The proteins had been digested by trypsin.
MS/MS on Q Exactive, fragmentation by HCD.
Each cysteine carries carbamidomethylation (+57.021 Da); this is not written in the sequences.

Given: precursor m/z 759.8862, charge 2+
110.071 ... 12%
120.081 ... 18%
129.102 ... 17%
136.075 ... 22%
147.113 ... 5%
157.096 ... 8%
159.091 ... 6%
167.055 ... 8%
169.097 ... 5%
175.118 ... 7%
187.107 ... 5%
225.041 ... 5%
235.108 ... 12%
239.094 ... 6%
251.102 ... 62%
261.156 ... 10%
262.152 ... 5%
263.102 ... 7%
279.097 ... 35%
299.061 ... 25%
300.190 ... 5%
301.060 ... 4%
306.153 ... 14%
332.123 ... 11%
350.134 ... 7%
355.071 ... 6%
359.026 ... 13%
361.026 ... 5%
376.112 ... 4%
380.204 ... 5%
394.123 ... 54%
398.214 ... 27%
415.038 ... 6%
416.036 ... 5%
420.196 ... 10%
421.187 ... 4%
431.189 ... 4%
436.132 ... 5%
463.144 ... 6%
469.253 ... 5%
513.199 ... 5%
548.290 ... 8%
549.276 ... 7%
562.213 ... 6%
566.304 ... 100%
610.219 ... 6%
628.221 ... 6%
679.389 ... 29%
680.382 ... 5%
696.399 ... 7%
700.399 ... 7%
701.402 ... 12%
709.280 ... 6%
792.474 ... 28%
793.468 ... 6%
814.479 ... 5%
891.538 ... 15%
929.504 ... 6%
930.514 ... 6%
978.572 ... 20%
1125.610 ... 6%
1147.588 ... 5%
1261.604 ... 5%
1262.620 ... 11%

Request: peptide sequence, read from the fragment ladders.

Precursor m/z = 759.8862, charge = 2+, neutral mass = 1517.758 Da.

With water plus a proton (19.018) as the starting point, the y ladder from the C-terminus reads:
y1 147.113: +128.095 = K
y2 261.156: +114.043 = N
y3 398.214: +137.058 = H
y4 469.253: +71.039 = A
y5 566.304: +97.051 = P
y6 679.389: +113.085 = L/I
y7 792.474: +113.085 = L/I
y8 891.538: +99.064 = V
y9 978.572: +87.034 = S
How far from the last y ion to MH+? 540.19 = a stretch of undetermined residues

In the b series, reading runs from the N-terminus and begins at a proton (1.007):
b2 279.097: +278.090 = a gap (could be D + Y, or F + M, or M + M(+15.99), in either order)
b3 394.123: +115.026 = D
b5 628.221: +234.098 = a gap (could be A + Y, or F + S, or H + P, in either order)

Given the precursor mass, the b ion at 394.123 and the y ion at 978.572 break bonds that are 147.08 apart: F

Putting the steps together: [278.090 Da]DFSVLLPAHNK. This is not a full sequence. I and L are not distinguished.

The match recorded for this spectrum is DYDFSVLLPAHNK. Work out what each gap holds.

DY accounts for the 278.090 gap (calc. 278.090).
Total: 1517.751 Da calculated, 1517.758 Da from the precursor.

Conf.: 99%
Peak labels:
110.071,imm. H
120.081,imm. F
129.102,y(1)-H2O
136.075,imm. Y
147.113,y(1)
169.097,PA internal
187.107,SV internal
235.108,FS internal
251.102,a(2)
261.156,y(2)
263.102,DF internal
279.097,b(2)
300.190,SVL internal
306.153,PAH internal
332.123,DFS-H2O internal
350.134,DFS internal
376.112,b(3)-H2O
380.204,y(3)-H2O
394.123,b(3)
398.214,y(3)
420.196,PAHN internal
469.253,y(4)
513.199,YDFS internal
549.276,y(5)-NH3
566.304,y(5)
610.219,b(5)-H2O
628.221,b(5)
679.389,y(6)
709.280,b(6)-H2O
792.474,y(7)
891.538,y(8)
978.572,y(9)